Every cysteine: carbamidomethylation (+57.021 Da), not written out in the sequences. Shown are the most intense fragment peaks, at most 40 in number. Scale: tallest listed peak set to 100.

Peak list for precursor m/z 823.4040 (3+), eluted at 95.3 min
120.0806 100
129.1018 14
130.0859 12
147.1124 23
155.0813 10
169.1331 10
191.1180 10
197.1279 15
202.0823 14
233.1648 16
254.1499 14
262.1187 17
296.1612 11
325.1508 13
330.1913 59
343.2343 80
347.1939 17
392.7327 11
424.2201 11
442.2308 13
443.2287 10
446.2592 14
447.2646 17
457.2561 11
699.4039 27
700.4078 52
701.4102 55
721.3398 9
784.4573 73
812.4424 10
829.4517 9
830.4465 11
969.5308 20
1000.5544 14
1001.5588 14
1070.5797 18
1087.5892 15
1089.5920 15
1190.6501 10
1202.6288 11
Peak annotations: 147.1124 = y1 | 343.2343 = y3 | 784.4573 = y8 | 392.7327 = y8 2+ | 969.5308 = y10 | 1070.5797 = y11 | 721.3398 = b6 | 129.1018 = y1-H2O | 130.0859 = y1-NH3 | 233.1648 = a2 | 155.0813 = internal-PG | 169.1331 = internal-VP-CO | 197.1279 = internal-VP | 442.2308 = internal-PGSTV | 443.2287 = internal-LSQN | 120.0806 = Imm-F
Peptide candidates: {"FLSQNMMAAEQFTGQPGSTVPVK": "probable, 90%"}
Formula: C108H170N28O34S2 | Monoisotopic mass: 2467.1876 Da | Precursor error: +1.1 ppm | Bonds covered: 6 of 22 | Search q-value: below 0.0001 | Source protein: ATP synthase subunit beta (atpD, P9WPU5) | Residues: 422-444 | Precursor neutral mass: 2467.190 Da

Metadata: Sample organism: Mycobacterium tuberculosis H37Rv. Cultures induced with anhydrotetracycline 36 h, labelled with azidohomoalanine 12 h; newly synthesized proteins captured on alkyne click-chemistry resin, on-column trypsin digestion; label-free LC-MS/MS on Orbitrap Eclipse. Proteins were cut into peptides with trypsin. The instrument in this experiment was Orbitrap Eclipse.